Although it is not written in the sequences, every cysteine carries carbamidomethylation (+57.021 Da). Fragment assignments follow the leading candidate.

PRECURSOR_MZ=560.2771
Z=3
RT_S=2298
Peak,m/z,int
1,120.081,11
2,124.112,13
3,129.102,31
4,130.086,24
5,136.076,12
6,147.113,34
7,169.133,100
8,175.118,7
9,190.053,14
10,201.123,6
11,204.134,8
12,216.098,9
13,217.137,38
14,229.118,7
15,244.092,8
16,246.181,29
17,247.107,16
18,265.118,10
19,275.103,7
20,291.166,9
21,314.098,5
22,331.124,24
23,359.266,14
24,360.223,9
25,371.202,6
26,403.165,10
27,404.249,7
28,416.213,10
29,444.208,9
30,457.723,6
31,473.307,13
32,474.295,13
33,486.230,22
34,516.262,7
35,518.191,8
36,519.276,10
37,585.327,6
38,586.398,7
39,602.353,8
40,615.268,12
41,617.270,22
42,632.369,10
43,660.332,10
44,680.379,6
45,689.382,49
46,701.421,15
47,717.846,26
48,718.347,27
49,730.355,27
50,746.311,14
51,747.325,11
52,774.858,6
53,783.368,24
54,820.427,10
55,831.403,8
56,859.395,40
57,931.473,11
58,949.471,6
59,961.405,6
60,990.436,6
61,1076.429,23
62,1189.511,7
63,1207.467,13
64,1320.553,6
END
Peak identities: 129.10: y1-18, 130.09: y1-17, 147.11: y1, 201.12: internal DI-28, 216.10: internal SQ, 217.14: a2, 229.12: internal DI, 244.09: internal QD, 246.18: y2, 331.12: internal SQD, 359.27: y3, 371.20: internal DRV, 444.21: internal SQDI, 474.30: y4, 486.23: internal DRVD, 516.26: b4, 585.33: y5-17, 602.35: y5, 660.33: y11^2, 689.38: y6, 717.85: y12^2, 718.35: y12^2 iso1, 730.36: b6, 774.86: y13-17^2, 783.37: y13^2, 820.43: y7, 831.40: a7, 859.40: b7, 949.47: y8, 990.44: b8, 1320.55: b11
Best hit: LMDRVDEMSQDIVK
Chance of being right: 0.99
Mods: none
Calculated monoisotopic mass: 1677.8066 Da
Precursor error: +1.7 ppm
Explained intensity: 55%
Protein match: Eukaryotic translation initiation factor 3 subunit H (EIF3H, O15372)
Species: Homo sapiens
Observed mass: 1677.809 Da

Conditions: Derived from Homo sapiens. Fragmentation technique: HCD.